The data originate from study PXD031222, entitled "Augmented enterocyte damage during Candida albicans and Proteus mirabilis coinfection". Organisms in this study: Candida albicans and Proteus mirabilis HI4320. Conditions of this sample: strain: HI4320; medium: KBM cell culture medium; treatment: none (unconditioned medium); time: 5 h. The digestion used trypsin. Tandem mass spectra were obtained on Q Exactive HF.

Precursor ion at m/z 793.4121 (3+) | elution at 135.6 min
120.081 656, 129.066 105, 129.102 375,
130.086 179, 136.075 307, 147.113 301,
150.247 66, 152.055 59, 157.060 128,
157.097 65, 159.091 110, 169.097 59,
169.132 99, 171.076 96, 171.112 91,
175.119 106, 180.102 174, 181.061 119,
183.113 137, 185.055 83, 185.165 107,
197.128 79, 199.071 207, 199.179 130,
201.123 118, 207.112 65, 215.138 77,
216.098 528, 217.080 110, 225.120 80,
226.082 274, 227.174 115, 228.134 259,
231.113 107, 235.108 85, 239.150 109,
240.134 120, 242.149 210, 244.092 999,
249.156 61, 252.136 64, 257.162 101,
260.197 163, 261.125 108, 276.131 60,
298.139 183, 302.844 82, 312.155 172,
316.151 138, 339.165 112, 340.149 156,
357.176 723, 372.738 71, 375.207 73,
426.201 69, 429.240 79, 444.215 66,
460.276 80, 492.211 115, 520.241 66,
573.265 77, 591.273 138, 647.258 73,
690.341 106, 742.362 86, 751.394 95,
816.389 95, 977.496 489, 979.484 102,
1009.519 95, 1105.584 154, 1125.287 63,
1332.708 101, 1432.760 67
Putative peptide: NELVGAFSEVVQKPEYQEALK, probability 90%
Modifications: none; Formula: C107H168N26O35; Theoretical neutral mass: 2377.2165 Da; Precursor mass error: -0.9 ppm; Share of listed intensity explained: 62%; Bond coverage: 9 of 20; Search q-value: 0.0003; From protein: Exported protein (PMI2937, B4EZN9); Protein positions: 275-295; Measured neutral mass: 2377.214 Da
Ion assignments: 244.092 (b2), 357.176 (b3), 120.081 (imm. F), 216.098 (a2), 977.496 (y8), 129.102 (y1-18), 136.075 (imm. Y), 147.113 (y1), 226.082 (b2-18), 228.134 (int VQ), 199.071 (int SE-18), 298.139 (int SEV-18), 130.086 (y1-17), 260.197 (y2), 340.149 (b3-17), 1105.584 (y9), 316.151 (int SEV), 492.211 (int YQEA), 339.165 (b3-18), 217.080 (int SE), 129.066 (int GA), 1332.708 (y11), 257.162 (int QK), 751.394 (y6), 235.108 (int FS), 460.276 (y4), 157.097 (int VG), 207.112 (int FS-28), 276.131 (int GAF)